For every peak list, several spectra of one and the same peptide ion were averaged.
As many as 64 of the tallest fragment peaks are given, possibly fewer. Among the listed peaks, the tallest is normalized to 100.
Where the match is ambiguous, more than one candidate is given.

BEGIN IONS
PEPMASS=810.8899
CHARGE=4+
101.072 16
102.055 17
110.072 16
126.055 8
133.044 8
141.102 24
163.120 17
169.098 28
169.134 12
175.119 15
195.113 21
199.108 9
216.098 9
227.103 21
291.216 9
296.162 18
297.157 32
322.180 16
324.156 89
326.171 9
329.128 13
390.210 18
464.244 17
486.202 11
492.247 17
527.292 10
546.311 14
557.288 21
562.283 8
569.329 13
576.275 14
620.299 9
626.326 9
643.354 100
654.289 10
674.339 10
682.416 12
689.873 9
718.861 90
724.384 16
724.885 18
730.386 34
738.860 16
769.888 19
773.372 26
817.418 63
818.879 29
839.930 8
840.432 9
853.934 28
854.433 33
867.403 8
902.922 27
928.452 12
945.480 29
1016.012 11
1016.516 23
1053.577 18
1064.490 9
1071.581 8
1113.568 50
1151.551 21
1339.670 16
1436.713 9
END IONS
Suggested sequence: (+144.10)-RANTLS(+79.97)HFPVEC(+57.02)PAPPEPAQSSPGVSQR [0.50]; else (+144.10)-RANT(+79.97)LSHFPVEC(+57.02)PAPPEPAQSSPGVSQR [0.45]
Protein: TBC1 domain family member 1 (Tbc1d1, Q60949)
Protein's organism: Mus musculus
Matched peaks (top candidate): 175.119 is y1, 390.210 is y3, 643.354 is y6, 322.180 is y6(2+), 730.386 is y7, 817.418 is y8, 945.480 is y9, 1016.516 is y10, 1113.568 is y11, 557.288 is y11(2+), 1339.670 is y13, 1436.713 is y14, 718.861 is y14(2+), 1151.551 is b8, 576.275 is b8(2+), 674.339 is b10(2+), 738.860 is b11(2+), 818.879 is b12(2+), 902.922 is b14(2+), 1064.490 is b17(2+), 626.326 is y6-17, 928.452 is y9-17, 569.329 is b4-18, 682.416 is b5-18, 1053.577 is b8-98, 527.292 is b8-98(2+), 689.873 is b11-98(2+), 769.888 is b12-98(2+), 853.934 is b14-98(2+), 141.102 is internal PA-28, 169.098 is internal PA, 195.113 is internal PP, 199.108 is internal PE-28, 216.098 is internal NT, 227.103 is internal PE, 297.157 is internal PAQ, 324.156 is internal PPE, 326.171 is internal PVE, 329.128 is internal C(+57.02)PA, 486.202 is internal PVEC(+57.02), 492.247 is internal PAPPE, 620.299 is internal PPEPAQ, 654.289 is internal PVEC(+57.02)PA, 101.072 is immonium Q, 102.055 is immonium E, 110.072 is immonium H, 133.044 is immonium C(cam), 854.433 is b14-98(2+) iso1

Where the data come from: This one is from Mus musculus. MS/MS fragmentation: HCD.